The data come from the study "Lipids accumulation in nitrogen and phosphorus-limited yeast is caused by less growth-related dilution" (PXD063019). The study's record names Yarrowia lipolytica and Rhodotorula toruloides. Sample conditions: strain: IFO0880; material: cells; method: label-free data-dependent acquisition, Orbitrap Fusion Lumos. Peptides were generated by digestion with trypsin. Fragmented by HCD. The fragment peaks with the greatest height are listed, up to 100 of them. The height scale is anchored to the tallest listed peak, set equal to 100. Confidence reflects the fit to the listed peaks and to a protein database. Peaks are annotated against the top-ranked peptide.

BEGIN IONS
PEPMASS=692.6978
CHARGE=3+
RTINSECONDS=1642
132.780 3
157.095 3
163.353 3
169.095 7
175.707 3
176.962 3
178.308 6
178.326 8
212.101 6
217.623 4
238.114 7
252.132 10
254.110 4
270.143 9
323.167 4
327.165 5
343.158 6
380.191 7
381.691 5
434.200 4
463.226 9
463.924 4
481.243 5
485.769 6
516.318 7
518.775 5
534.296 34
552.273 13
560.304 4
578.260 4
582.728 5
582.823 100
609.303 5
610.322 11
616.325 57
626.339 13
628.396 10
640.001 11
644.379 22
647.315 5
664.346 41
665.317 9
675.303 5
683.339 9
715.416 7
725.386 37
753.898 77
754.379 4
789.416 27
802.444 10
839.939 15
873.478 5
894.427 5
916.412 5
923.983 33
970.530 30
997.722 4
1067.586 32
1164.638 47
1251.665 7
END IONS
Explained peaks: y5 at 516.318, y7 +GA at 644.379, y8 +A at 715.416, y9 +S at 802.444, y10 +A at 873.478, y11 +P at 970.530, y11^2+ at 485.769, y12 +P at 1067.586, y12^2+ at 534.296, y13 +P at 1164.638, y13^2+ at 582.823, y14 +S at 1251.665, y14^2+ at 626.339, y16^2+ +PT at 725.386, y17^2+ +G at 753.898, y18^2+ +A at 789.416, y19^2+ +T at 839.939, y21^2+ +PA at 923.983, y21^3+ at 616.325, y22^3+ +A at 640.001, b4 at 327.165, b3-18 at 212.101, b5-18 at 380.191, b7-18 at 552.273, b11-18 at 894.427, internal GV at 157.095, internal AP at 169.095, internal PAT-18 at 252.132, internal PAT at 270.143, internal GPTS at 343.158
Leading candidate: ASAPATAGPTSPPPASAGAGGVRK (confidence 0.99)
Modifications: none
Molecular formula: C88H146N28O30
Calculated monoisotopic mass: 2075.0760 Da
Bond coverage: 16 of 23
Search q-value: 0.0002
Precursor neutral mass: 2075.072 Da